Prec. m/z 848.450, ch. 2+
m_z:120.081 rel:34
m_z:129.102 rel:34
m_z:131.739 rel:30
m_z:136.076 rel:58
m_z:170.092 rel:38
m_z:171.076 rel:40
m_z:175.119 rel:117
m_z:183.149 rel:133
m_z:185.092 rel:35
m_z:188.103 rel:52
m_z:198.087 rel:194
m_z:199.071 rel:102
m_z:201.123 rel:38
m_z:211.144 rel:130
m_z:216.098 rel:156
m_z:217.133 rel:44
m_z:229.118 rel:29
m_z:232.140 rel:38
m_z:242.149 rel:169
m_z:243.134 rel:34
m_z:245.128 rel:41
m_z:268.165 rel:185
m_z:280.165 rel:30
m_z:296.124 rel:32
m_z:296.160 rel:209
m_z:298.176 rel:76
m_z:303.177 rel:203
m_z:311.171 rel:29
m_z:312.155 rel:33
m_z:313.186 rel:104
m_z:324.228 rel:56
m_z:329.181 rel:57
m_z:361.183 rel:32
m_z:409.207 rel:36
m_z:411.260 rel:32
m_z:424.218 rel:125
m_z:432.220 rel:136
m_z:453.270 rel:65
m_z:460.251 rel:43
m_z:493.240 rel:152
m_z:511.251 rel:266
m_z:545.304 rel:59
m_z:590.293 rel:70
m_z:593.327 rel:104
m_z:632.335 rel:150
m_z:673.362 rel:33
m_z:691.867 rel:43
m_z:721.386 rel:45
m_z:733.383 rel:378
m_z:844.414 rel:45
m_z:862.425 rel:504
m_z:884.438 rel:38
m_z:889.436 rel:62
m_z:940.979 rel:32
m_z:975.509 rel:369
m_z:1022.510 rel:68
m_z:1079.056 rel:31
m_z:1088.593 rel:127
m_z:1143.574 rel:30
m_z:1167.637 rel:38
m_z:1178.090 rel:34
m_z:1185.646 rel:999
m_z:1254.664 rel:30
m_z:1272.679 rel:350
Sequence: (-17.03)-QAIQSPLLETSIEGAR - secure, 99%
Theoretical neutral mass: 1694.8839 Da | Matched intensity: 86% | Cleavages seen: 12 of 15 | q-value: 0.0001 | From protein: Cell division protein FtsZ (ftsZ, A3DCK4) | Protein positions: 255-270 | Protein's organism: Acetivibrio thermocellus | Observed mass: 1694.885 Da | Order not shown by the fragments: Q1-I3, G14-A15
Peak labels:
y1	175.12
internal PL-CO	183.15
internal SP	185.09
internal QS-CO	188.10
internal QS-H2O	198.09
internal SI	201.12
internal PL	211.14
internal QS	216.10
internal IQ	242.15
internal LE	243.13
a3	268.17
internal SPL-H2O	280.17
b3	296.16
internal SPL	298.18
y3	303.18
internal IQS-H2O	311.17
internal AIQ	313.19
internal PLL	324.23
internal IQS	329.18
internal SPLL	411.26
b4	424.22
y4	432.22
internal PLLE	453.27
b5-H2O	493.24
b5	511.25
y5	545.30
b6-H2O	590.29
y11(2+)	593.33
y6	632.34
y13-H2O(2+)	691.87
b7	721.39
y7	733.38
y8-H2O	844.41
y8	862.43
y9	975.51
y10	1088.59
y11-H2O	1167.64
y11	1185.65
y12-H2O	1254.66
y12	1272.68
Likely also present: EVVMGIRPENIRDEEIYLESMSENVVEGR/4 at m/z 848.92, with b2 229.12, y2 232.14, y3 361.18, y4 460.25, y6 673.36, y8 889.44

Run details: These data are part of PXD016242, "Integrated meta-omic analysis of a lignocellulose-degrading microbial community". The proteins had been digested by trypsin. Instrument: Q Exactive (fragmentation by HCD).